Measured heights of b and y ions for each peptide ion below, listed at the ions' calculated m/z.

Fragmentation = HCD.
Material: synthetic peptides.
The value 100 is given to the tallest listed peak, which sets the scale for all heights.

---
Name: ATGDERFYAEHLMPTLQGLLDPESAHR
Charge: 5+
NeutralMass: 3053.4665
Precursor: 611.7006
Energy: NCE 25
data:
- [348.675, 100, "y6++"]
- [696.342, 89, "y6"]
- [547.783, 83, "y10++"]
- [611.812, 57, "y11++"]
- [860.393, 46, "b15++"]
- [761.343, 43, "b13++"]
- [406.188, 34, "y7++"]
- [462.730, 33, "y8++"]
- [811.369, 27, "y7"]
- [695.823, 21, "b12++"]
- [916.935, 21, "b16++"]
- [173.092, 17, "b2"]
- [924.453, 15, "y8"]
- [470.247, 15, "y4"]
- [408.211, 13, "y11+++"]
- [1009.475, 11, "b18++"]
- [639.281, 9, "b11++"]
- [519.272, 9, "y9++"]
- [767.405, 9, "y14++"]
- [673.319, 7, "b18+++"]
- [980.965, 6, "b17++"]
- [599.290, 6, "y5"]
- [668.354, 6, "y12++"]
- [511.939, 5, "y14+++"]
- [175.119, 5, "y1"]
- [312.178, 5, "y2"]
- [383.215, 5, "y3"]
- [573.931, 4, "b15+++"]
- [1094.559, 4, "y10"]
- [445.905, 4, "y12+++"]
- [464.218, 3, "b12+++"]
- [346.517, 3, "y9+++"]
- [832.925, 2, "y15++"]
- [507.898, 2, "b13+++"]
- [1521.679, 2, "b13"]
- [235.627, 2, "y4++"]
- [654.312, 2, "b17+++"]
- [365.524, 2, "y10+++"]
- [540.249, 2, "b14+++"]
- [630.284, 2, "b6"]
- [1066.017, 1, "b19++"]
- [705.693, 1, "y19+++"]
- [345.140, 1, "b4"]
- [308.823, 1, "y8+++"]
- [1140.496, 1, "b10"]
- [593.314, 1, "y16+++"]
- [470.712, 1, "b8++"]
- [156.593, 1, "y2++"]

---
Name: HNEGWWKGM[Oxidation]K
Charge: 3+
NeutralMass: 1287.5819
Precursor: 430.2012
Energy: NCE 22
data:
- [576.269, 100, "y9++"]
- [479.265, 63, "y4"]
- [624.253, 62, "b5"]
- [351.170, 59, "y3"]
- [438.173, 46, "b4"]
- [665.344, 44, "y5"]
- [454.726, 33, "y7++"]
- [810.332, 32, "b6"]
- [571.745, 32, "b9++"]
- [252.109, 31, "b2"]
- [333.176, 27, "y5++"]
- [147.113, 26, "y1"]
- [381.152, 23, "b3"]
- [240.136, 20, "y4++"]
- [519.247, 15, "y8++"]
- [312.630, 8, "b5++"]
- [405.670, 7, "b6++"]
- [498.228, 5, "b8++"]

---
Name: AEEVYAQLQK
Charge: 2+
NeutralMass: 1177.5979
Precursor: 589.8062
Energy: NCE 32
data:
- [201.087, 100, "b2"]
- [750.414, 78, "y6"]
- [330.130, 60, "b3"]
- [587.351, 43, "y5"]
- [388.255, 27, "y3"]
- [849.483, 27, "y7"]
- [978.525, 26, "y8"]
- [147.113, 22, "y1"]
- [516.314, 18, "y4"]
- [275.171, 18, "y2"]
- [425.245, 11, "y7++"]
- [429.198, 8, "b4"]
- [375.711, 4, "y6++"]
- [592.261, 2, "b5"]
- [663.298, 2, "b6"]
- [1107.568, 1, "y9"]

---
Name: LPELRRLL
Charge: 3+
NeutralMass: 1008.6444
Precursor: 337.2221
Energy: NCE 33
data:
- [448.787, 100, "y7++"]
- [335.740, 34, "y5++"]
- [279.198, 25, "y4++"]
- [400.261, 16, "y6++"]
- [401.287, 4, "y3"]
- [132.102, 3, "y1"]
- [765.473, 2, "b6"]
- [383.240, 2, "b6++"]
- [439.782, 2, "b7++"]
- [557.388, 1, "y4"]
- [245.186, 1, "y2"]
- [340.187, 1, "b3"]
- [799.515, 1, "y6"]
- [305.190, 1, "b5++"]
- [211.144, 1, "b2"]
- [609.372, 1, "b5"]

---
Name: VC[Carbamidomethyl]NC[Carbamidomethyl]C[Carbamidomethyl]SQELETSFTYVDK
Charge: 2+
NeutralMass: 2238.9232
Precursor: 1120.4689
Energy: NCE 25
data:
- [1202.594, 100, "y10"]
- [1089.510, 99, "y9"]
- [960.467, 93, "y8"]
- [625.319, 88, "y5"]
- [1546.727, 77, "y13"]
- [262.140, 62, "y2"]
- [361.208, 55, "y3"]
- [1331.637, 52, "y11"]
- [1706.758, 48, "y14"]
- [1038.344, 46, "b8"]
- [990.919, 32, "y16++"]
- [260.106, 32, "b2"]
- [859.420, 29, "y7"]

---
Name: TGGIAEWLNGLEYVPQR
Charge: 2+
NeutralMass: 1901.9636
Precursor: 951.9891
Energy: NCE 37
data:
- [400.230, 100, "y3"]
- [1075.553, 40, "y9"]
- [216.098, 35, "b3"]
- [1188.637, 32, "y10"]
- [1374.716, 26, "y11"]
- [961.510, 24, "y8"]
- [662.362, 23, "y5"]
- [175.119, 23, "y1"]
- [499.299, 16, "y4"]
- [791.405, 15, "y6"]
- [1503.748, 13, "b14"]
- [1503.759, 13, "y12"]
- [1574.796, 12, "y13"]
- [329.182, 10, "b4"]
- [159.076, 10, "b2"]
- [904.489, 7, "y7"]
- [529.262, 6, "b6"]
- [715.341, 5, "b7"]
- [828.425, 3, "b8"]
- [303.178, 3, "y2"]
- [999.489, 1, "b10"]
- [942.468, 1, "b9"]

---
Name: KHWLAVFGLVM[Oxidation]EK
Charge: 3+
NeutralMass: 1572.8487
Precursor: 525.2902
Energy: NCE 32
data:
- [692.365, 100, "y6"]
- [839.433, 55, "y7"]
- [147.113, 41, "y1"]
- [735.430, 36, "b6"]
- [636.362, 35, "b5"]
- [522.259, 28, "y4"]
- [423.191, 25, "y3"]
- [635.343, 24, "y5"]
- [714.379, 16, "b12++"]
- [939.520, 10, "b8"]
- [505.273, 10, "y9++"]
- [318.175, 10, "y5++"]

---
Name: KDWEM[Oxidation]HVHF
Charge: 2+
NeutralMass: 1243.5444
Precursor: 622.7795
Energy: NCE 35
data:
- [303.145, 100, "y2"]
- [942.414, 17, "b7"]
- [244.129, 15, "b2"]
- [843.345, 14, "b6"]
- [402.214, 13, "y3"]
- [815.350, 12, "y6"]
- [166.086, 10, "y1"]
- [539.273, 9, "y4"]
- [540.240, 8, "b8++"]
- [408.179, 8, "y6++"]
- [1001.430, 7, "y7"]
- [422.176, 7, "b6++"]
- [686.308, 7, "y5"]
- [1116.457, 7, "y8"]
- [430.208, 5, "b3"]
- [559.251, 5, "b4"]
- [706.286, 3, "b5"]
- [501.219, 2, "y7++"]
- [558.732, 1, "y8++"]

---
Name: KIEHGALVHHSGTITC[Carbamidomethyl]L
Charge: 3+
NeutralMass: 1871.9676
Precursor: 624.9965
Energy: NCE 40
data:
- [292.133, 100, "y2"]
- [132.102, 56, "y1"]
- [985.558, 43, "b9"]
- [684.363, 36, "b13++"]
- [848.499, 26, "b8"]
- [561.812, 22, "b10++"]
- [605.328, 22, "b11++"]
- [508.288, 21, "b4"]
- [749.430, 20, "b7"]
- [633.839, 20, "b12++"]
- [371.229, 17, "b3"]
- [636.346, 14, "b6"]
- [607.312, 10, "y5"]
- [393.180, 9, "y3"]
- [493.283, 8, "b9++"]
- [242.186, 8, "b2"]
- [565.309, 7, "b5"]
- [740.905, 6, "b14++"]
- [619.322, 5, "y11++"]
- [318.677, 4, "b6++"]
- [1122.617, 4, "b10"]
- [816.402, 4, "y15++"]
- [375.219, 3, "b7++"]
- [283.158, 3, "b5++"]
- [254.648, 3, "b4++"]

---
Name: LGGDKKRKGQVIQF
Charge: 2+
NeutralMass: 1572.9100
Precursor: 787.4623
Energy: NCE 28
data:
- [704.923, 100, "b13++"]
- [640.893, 71, "b12++"]
- [616.385, 30, "y10++"]
- [584.352, 22, "b11++"]
- [1280.780, 14, "b12"]
- [294.145, 10, "y2"]
- [1103.668, 7, "y9"]
- [1167.696, 7, "b11"]
- [883.547, 7, "b8"]
- [755.452, 6, "b7"]
- [730.920, 5, "y13++"]
- [975.573, 5, "y8"]
- [819.472, 5, "y7"]
- [407.229, 5, "y3"]
- [343.161, 3, "b4"]
- [471.256, 3, "b5"]

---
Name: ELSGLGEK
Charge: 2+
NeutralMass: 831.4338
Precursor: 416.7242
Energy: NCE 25
data:
- [590.314, 100, "y6"]
- [333.177, 45, "y3"]
- [503.282, 40, "y5"]
- [295.661, 24, "y6++"]
- [446.261, 14, "y4"]
- [147.113, 13, "y1"]
- [243.134, 7, "b2"]
- [276.155, 3, "y2"]
- [703.398, 3, "y7"]

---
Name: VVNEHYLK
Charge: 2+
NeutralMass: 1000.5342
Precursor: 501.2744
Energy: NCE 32
data:
- [803.405, 100, "y6"]
- [902.473, 29, "y7"]
- [451.740, 24, "y7++"]
- [199.144, 23, "b2"]
- [560.319, 21, "y4"]
- [147.113, 13, "y1"]
- [402.206, 13, "y6++"]
- [423.260, 12, "y3"]
- [689.362, 12, "y5"]
- [742.352, 7, "b6"]
- [579.289, 6, "b5"]
- [260.197, 5, "y2"]
- [313.187, 3, "b3"]
- [855.436, 3, "b7"]
- [442.230, 1, "b4"]
- [280.663, 1, "y4++"]
- [371.680, 1, "b6++"]
- [345.184, 1, "y5++"]